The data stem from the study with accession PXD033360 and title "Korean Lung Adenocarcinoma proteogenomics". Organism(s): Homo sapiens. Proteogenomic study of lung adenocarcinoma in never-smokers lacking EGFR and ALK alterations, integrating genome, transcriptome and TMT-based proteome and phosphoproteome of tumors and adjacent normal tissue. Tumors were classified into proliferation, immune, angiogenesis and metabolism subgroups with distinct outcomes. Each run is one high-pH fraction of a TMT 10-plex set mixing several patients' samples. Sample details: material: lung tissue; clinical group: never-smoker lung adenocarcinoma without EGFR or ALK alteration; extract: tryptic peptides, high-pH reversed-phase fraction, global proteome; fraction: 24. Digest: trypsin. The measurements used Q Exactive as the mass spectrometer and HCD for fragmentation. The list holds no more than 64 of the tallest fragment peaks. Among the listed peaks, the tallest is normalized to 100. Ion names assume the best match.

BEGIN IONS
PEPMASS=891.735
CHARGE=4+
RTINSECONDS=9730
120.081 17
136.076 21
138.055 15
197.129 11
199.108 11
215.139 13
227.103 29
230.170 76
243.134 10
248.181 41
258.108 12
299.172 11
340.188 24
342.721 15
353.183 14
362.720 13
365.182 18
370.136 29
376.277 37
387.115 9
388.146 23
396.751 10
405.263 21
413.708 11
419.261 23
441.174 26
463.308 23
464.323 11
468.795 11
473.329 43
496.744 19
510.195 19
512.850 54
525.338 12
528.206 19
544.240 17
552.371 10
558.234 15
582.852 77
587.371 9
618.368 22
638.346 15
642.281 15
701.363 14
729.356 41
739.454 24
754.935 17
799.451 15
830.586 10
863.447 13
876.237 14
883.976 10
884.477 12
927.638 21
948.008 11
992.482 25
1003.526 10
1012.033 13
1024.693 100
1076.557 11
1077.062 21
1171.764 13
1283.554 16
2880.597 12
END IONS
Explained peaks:
y1 +K[TMT6plex] 376.277
y2 +S 463.308
y4 +YI 739.454
y11^2+ 754.935
y13^2+ +EE 883.976
y14^2+ +Q 948.008
y15^2+ +Q 1012.033
y16^2+ +E 1076.557
y15-17^2+ 1003.526
b6-17 884.477
imm Y 136.076
intact tag 230.170
y16^2+ isotope 1077.062
Match: [TMT6plex]-RTPM[Oxidation]GIVLDALEQQEEGINRLTDYISK[TMT6plex]
Match probability: 90%
Other candidates: none in contention
Formula: C149[13C]8H261N39[15N]2O50S
Intensity explained: 21%
Bond coverage: 8 of 26
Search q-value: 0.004
Residues the ladder does not order: R1-L11, G17-D23, Y24-I25